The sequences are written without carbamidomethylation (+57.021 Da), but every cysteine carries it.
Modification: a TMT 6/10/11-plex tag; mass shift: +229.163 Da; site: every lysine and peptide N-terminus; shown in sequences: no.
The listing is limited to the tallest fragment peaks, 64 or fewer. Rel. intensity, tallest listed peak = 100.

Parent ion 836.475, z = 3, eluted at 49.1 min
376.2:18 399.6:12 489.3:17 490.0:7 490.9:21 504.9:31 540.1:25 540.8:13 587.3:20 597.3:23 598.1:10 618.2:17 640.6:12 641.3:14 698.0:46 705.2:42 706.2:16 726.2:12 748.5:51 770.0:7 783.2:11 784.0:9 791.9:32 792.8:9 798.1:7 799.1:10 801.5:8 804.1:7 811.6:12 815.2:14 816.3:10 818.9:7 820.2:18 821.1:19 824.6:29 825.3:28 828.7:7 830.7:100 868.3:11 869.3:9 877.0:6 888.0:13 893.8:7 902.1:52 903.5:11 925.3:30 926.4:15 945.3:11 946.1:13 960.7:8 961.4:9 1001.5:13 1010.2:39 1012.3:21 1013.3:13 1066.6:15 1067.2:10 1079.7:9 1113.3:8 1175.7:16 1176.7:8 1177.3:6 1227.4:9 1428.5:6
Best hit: KPNPLANSNTSGYSELK
Estimated probability: 0.99
Molecular formula: C102[13C]12H186N25[15N]3O34
Calculated monoisotopic mass: 2506.4000 Da
Explained intensity: 66%
Backbone bonds with an ion: 14 of 16
Source protein: E3 ubiquitin-protein ligase TRIP12 (Trip12, G5E870)
Residues: 832-848
Neutral mass: 2506.403 Da
Stretches of unproven order: P2-N3, P4-L5
Explained peaks:
| m/z | ion |
|---|---|
| 830.7 | precursor-H2O 3+ |
| 902.1 | b(13) 2+ |
| 748.5 | b(10) 2+ |
| 698.0 | b(9) 2+ |
| 705.2 | y(4) |
| 1010.2 | b(15) 2+ |
| 791.9 | b(11) 2+ |
| 504.9 | b(5) 2+ |
| 925.3 | y(6) |
| 540.1 | b(6) 2+ |
| 597.3 | b(7) 2+ |
| 1012.3 | y(7) |
| 587.3 | b(1) |
| 820.2 | b(12) 2+ |
| 376.2 | y(1) |
| 618.2 | y(3) |
| 489.3 | y(2) |
| 706.2 | y(4) M+1 |
| 1066.6 | b(16) 2+ |
| 926.4 | y(6) M+1 |
| 641.3 | b(8) 2+ |
| 1013.3 | y(7) M+1 |
| 399.6 | b(3) 2+ |
| 868.3 | y(5) |
| 903.5 | y(15)-H2O 2+ |
| 945.3 | b(14) 2+ |
| 1227.4 | y(9) |
| 1079.7 | b(6) |
| 961.4 | y(16) 2+ |
| 1113.3 | y(8) |
| 1428.5 | y(11) |

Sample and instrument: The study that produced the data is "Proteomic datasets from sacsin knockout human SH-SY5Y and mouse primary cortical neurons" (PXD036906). Sample species: Mus musculus. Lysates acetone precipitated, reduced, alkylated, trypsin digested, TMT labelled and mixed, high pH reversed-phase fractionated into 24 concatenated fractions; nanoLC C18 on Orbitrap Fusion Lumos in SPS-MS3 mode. The enzyme used for digestion was trypsin. Fragmentation: CID. Fragment m/z values are accurate only to about 0.5.